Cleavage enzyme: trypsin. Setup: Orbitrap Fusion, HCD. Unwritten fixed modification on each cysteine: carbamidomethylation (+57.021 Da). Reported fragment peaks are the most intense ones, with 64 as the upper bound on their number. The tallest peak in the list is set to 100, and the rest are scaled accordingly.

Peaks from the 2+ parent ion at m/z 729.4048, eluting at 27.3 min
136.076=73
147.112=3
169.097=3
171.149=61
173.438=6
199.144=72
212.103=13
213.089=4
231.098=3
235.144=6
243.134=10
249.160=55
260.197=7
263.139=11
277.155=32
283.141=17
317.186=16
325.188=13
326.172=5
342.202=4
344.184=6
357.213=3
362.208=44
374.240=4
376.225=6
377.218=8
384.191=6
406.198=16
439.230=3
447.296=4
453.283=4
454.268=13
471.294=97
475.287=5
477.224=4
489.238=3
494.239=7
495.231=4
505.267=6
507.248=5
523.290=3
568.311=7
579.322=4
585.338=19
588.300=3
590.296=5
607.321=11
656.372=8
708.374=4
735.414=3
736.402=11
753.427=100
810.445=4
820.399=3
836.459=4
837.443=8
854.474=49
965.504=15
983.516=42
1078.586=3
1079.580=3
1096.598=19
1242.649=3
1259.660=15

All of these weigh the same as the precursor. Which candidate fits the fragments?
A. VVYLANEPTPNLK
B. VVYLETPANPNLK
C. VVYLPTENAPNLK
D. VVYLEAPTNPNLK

It's B: VVYLETPANPNLK. The matched b and y ions number 10 for A, 15 for B, 11 for C and 12 for D.

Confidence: 99%
Matched peaks:
753.43 → y7+
471.29 → y4+
136.08 → immonium Y
199.14 → b2+
171.15 → a2+
249.16 → YL-CO internal
854.47 → y8+
362.21 → b3+
983.52 → y9+
277.16 → YL internal
585.34 → y5+
1096.60 → y10+
283.14 → PAN internal
406.20 → YLE internal
965.50 → y9-H2O+
1259.66 → y11+
212.10 → NP internal
325.19 → PNL internal
454.27 → y4-NH3+
607.32 → PANPNL internal
263.14 → VY internal
736.40 → y7-NH3+
243.13 → LE internal
656.37 → y6+
837.44 → y8-NH3+
377.22 → y7++
568.31 → y5-NH3+
494.24 → PANPN internal
260.20 → y2+
376.23 → VYL internal
505.27 → VYLE internal
235.14 → VY-CO internal
344.18 → LET internal
384.19 → TPAN internal
507.25 → YLET internal
326.17 → LET-H2O internal
475.29 → b4+
453.28 → y4-H2O+
374.24 → y3+
213.09 → ET-H2O internal
836.46 → y8-H2O+
447.30 → a4+
147.11 → y1+
357.21 → y3-NH3+
231.10 → ET internal
439.23 → NPNL internal
169.10 → PA internal
1079.58 → y10-NH3+
1242.65 → y11-NH3+
1078.59 → y10-H2O+